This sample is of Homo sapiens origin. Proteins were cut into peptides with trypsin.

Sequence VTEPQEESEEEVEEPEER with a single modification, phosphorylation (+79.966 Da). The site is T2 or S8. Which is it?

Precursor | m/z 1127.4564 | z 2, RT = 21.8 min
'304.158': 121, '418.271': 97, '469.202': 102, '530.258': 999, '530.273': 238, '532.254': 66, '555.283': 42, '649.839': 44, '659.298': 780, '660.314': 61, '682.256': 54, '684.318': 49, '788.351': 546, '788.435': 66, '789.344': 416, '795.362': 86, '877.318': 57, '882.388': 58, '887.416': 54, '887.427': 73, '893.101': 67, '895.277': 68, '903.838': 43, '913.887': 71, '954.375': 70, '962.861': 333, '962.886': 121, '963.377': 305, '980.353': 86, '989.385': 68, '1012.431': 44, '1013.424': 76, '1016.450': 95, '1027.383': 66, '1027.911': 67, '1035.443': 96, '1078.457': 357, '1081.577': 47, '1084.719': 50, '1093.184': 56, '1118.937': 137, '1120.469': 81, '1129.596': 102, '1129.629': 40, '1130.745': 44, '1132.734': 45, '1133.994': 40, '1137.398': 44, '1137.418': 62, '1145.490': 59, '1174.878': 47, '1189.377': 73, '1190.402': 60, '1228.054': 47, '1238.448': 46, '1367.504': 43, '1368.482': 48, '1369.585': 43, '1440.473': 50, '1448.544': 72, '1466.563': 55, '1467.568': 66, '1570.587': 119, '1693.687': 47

The modification sits at S8, so the peptide is VTEPQEES[Phospho]EEEVEEPEER. Take y(15)++ at 962.861, y(16)++ at 1027.383 and y(12) at 1570.587: this evidence fits S8 and not T2.

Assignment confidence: 0.99
Peaks accounted for:
- y(2), 304.158
- y(4), 530.258
- b(5), 555.283
- y(5), 659.298
- b(6), 684.318
- y(6), 788.351
- b(7)-H2O, 795.362
- b(8)-H3PO4, 882.388
- y(7), 887.416
- y(15)-H3PO4++, 913.887
- y(15)-NH3++, 954.375
- y(15)++, 962.861
- b(8), 980.353
- y(8), 1016.450
- y(16)++, 1027.383
- parent-H3PO4++, 1078.457
- parent-NH3++, 1118.937
- y(9), 1145.490
- b(10), 1238.448
- b(11), 1367.504
- b(12)-H2O, 1448.544
- b(12), 1466.563
- b(12) 13C, 1467.568
- y(12), 1570.587